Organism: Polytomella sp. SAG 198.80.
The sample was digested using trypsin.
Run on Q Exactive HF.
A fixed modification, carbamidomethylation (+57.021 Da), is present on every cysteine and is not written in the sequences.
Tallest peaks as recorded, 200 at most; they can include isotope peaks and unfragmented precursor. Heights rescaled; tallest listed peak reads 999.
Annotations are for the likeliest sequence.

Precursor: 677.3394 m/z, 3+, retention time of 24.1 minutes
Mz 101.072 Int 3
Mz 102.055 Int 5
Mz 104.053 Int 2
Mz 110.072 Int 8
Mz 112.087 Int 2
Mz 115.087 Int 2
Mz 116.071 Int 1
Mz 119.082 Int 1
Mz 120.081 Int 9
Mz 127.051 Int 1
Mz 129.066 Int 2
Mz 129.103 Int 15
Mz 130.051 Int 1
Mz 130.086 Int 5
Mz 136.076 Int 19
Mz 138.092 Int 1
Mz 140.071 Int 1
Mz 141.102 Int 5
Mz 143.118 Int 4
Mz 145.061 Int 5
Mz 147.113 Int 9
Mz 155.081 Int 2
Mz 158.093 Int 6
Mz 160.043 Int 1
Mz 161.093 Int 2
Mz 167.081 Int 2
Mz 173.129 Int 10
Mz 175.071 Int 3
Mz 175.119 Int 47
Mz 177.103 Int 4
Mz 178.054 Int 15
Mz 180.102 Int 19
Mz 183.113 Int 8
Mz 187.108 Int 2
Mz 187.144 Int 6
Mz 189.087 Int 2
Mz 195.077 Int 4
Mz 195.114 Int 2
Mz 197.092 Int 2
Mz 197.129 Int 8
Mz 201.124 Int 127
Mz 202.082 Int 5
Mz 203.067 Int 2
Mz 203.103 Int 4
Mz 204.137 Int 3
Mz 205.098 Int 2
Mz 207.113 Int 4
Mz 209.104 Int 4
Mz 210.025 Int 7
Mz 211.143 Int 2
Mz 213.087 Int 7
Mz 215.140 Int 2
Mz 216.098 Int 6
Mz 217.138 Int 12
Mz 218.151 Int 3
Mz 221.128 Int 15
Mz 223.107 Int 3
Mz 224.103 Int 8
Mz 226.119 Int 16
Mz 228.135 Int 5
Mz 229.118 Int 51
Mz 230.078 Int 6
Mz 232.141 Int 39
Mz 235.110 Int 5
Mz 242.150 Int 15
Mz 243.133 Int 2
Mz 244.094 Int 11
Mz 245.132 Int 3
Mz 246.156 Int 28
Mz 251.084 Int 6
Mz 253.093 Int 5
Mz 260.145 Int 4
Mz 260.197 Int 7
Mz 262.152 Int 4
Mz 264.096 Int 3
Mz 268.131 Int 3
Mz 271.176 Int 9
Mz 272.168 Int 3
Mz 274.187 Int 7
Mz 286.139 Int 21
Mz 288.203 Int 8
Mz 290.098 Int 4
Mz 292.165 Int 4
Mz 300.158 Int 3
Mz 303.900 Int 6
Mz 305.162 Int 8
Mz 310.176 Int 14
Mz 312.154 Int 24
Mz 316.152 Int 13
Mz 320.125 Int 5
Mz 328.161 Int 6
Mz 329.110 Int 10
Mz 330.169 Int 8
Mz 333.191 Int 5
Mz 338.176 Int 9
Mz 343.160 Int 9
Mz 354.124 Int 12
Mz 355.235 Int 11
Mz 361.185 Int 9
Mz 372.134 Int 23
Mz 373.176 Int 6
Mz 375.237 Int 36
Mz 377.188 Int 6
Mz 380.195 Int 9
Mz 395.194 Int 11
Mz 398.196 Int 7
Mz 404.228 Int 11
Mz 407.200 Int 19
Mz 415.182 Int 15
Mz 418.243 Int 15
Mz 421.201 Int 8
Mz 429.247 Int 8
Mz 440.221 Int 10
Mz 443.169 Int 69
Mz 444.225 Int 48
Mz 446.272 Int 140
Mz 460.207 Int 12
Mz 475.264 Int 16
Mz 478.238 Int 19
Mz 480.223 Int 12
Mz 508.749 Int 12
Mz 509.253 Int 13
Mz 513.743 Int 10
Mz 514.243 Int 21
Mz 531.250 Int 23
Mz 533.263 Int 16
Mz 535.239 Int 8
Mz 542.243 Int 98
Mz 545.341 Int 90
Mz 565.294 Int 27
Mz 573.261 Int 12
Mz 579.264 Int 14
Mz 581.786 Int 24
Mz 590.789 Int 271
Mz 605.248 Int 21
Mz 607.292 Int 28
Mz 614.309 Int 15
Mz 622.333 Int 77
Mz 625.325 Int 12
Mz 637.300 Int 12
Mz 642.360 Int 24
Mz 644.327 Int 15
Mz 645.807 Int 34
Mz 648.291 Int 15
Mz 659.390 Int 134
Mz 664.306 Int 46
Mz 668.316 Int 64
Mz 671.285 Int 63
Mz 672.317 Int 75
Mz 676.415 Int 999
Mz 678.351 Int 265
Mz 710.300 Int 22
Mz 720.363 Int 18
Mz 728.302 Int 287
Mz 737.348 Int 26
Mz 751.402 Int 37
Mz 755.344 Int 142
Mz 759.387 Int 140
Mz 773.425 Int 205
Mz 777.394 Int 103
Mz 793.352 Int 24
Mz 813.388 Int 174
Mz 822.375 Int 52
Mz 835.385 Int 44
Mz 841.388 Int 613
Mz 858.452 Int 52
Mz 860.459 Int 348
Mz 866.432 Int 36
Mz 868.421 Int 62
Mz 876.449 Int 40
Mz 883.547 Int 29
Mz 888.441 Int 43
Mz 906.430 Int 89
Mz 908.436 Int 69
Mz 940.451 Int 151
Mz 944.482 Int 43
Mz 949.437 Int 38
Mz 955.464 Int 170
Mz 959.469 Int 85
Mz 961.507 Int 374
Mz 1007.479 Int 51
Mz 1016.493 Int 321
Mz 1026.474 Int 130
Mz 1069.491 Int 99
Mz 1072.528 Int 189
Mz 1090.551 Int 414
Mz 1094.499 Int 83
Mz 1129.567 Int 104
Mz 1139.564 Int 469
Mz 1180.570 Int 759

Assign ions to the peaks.
y1 (175.119) | y2 (288.203) | y3 (375.237) | y4 (446.272) | y5 (545.341) | y6 (659.390) | y7 (773.425) | y8 (860.459) | y9 (961.507) | y10 (1090.551) | b3 (372.134) | b4 (443.169) | b5 (542.243) | b6 (671.285) | b7 (728.302) | b8 (841.388) | b8++ (421.201) | b9 (940.451) | b10 (1069.491) | y1-NH3 (158.093) | y2-NH3 (271.176) | y4-NH3 (429.247) | y6-NH3 (642.360) | y9-NH3 (944.482) | y10-H2O (1072.528) | b3-H2O (354.124) | b4-H2O++ (213.087) | b5-CH4SO (478.238) | b7-CH4SO (664.306) | b7-H2O (710.300) | b8-CH4SO (777.394) | a5 (514.243) | a8 (813.388) | internal-TS-CO (161.093) | internal-SL-CO (173.129) | internal-SL-H2O (183.113) | internal-TS (189.087) | internal-SL (201.124) | internal-SN (202.082) | internal-HA (209.104) | internal-VE (229.118) | internal-VEG-H2O (268.131) | internal-VEG (286.139) | internal-AVE (300.158) | internal-VET-H2O (312.154) | internal-NNV (328.161) | internal-VET (330.169) | imm. E (102.055) | imm. M (104.053) | imm. H (110.072) | imm. R-NH3 (112.087)

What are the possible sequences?
M(ox)SHAVEGLVETSNNVASLR
Est. probability: 0.99
Could also be: none

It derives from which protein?
Peptidase M20 dimerisation domain-containing protein (PPAR00522_LOCUS15476, A0A7S0VFN2, Polytomella parva), residues 116 to 134.